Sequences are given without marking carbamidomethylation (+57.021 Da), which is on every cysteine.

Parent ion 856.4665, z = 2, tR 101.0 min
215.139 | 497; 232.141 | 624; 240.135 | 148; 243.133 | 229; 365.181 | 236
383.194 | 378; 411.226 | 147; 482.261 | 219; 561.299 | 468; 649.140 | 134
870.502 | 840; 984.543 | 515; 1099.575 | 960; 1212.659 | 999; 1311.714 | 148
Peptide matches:
* ELASVIDNPVITLDGR 0.99
Mods: none; Matched intensity: 90%; Measured neutral mass: 1710.918 Da
Matched peaks:
232.141 → y2+
561.299 → y5+
870.502 → y8+
984.543 → y9+
1099.575 → y10+
1212.659 → y11+
1311.714 → y12+
243.133 → b2+
383.194 → b4-H2O+
482.261 → b5-H2O+
215.139 → a2+

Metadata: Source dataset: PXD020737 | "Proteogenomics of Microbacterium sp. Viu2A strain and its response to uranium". Species of origin: Microbacterium sp. The sample: strain: Viu2A. For digestion, trypsin was used. Acquisition instrument: Q Exactive HF.